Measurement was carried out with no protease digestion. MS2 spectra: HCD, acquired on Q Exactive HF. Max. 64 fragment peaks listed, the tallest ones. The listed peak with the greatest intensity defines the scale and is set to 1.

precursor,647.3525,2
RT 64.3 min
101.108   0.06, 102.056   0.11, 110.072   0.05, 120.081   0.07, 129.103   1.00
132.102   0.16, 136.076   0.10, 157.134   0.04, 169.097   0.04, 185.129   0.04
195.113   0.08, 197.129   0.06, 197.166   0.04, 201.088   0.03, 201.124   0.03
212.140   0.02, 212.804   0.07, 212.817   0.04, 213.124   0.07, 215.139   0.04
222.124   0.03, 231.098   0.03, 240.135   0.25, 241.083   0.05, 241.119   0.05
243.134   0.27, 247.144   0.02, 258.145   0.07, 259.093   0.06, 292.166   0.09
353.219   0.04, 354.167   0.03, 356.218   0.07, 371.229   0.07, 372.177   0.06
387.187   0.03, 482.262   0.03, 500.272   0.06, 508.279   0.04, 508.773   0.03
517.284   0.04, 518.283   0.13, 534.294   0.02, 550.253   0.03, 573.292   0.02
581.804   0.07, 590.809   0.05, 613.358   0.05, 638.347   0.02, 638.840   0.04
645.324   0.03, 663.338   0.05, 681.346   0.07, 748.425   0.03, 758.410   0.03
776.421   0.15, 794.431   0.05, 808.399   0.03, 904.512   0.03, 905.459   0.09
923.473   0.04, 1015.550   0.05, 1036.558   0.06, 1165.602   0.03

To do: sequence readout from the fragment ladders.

Precursor (2+) at m/z 647.3525: neutral mass 1292.690 Da.

For the y series, read from the C-terminus and start from water plus a proton (19.018):
y1 132.102: +113.084 = L/I
y ion 518.283: +386.181 = residues left unassigned
y ion 681.346: +163.063 = Y
y ion 794.431: +113.085 = L/I
y ion 923.473: +129.042 = E
y ion 1036.558: +113.085 = L/I
y ion 1165.602: +129.044 = E
From the last y ion to the intact peptide (MH+): 128.10 = K

Series: b; read from: N-terminus; start: a proton (1.007):
b2 258.145: +257.138 = possibly E + K, or R + T (order not shown)
b3 371.229: +113.084 = L/I
b4 500.272: +129.043 = E
b5 613.358: +113.086 = L/I
b6 776.421: +163.063 = Y
b7 904.512: +128.091 = K
Interval from the last b ion to the full peptide (MH+ less H2O): 371.18 = residues left unassigned

Given the precursor mass, the b ion at 904.512 and the y ion at 132.102 break bonds that are 258.09 apart: tentatively E + E

These singly charged ions give only part of the sequence: KELELYK<258.09>L. L = Leu or Ile.

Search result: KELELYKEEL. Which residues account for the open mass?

- EE: calculated 258.085, observed 258.09
Peptide mass: 1292.686 Da (calculated).

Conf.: secure
Matched peaks: {"101.11": "a1", "102.06": "imm E", "132.10": "y1", "136.08": "imm Y", "231.10": "EE-CO internal", "240.14": "b2-H2O", "241.08": "EE-H2O internal", "241.12": "b2-NH3", "243.13": "y2-H2O", "258.15": "b2", "259.09": "EE internal", "292.17": "YK internal", "353.22": "b3-H2O", "356.22": "LEL internal", "371.23": "b3", "372.18": "y3-H2O", "387.19": "KEE internal", "482.26": "b4-H2O", "500.27": "b4", "508.28": "b8-H2O++", "508.77": "b8-NH3++", "517.28": "b8++", "518.28": "y4", "534.29": "ELYK internal", "550.25": "YKEE internal", "573.29": "b9-NH3++", "581.80": "b9++", "613.36": "b5", "638.35": "precursor-H2O++", "638.84": "precursor-NH3++", "663.34": "y5-H2O", "681.35": "y5", "748.43": "a6", "758.41": "b6-H2O", "776.42": "b6", "794.43": "y6", "904.51": "b7", "905.46": "y7-H2O", "923.47": "y7", "1015.55": "b8-H2O", "1036.56": "y8", "1165.60": "y9"}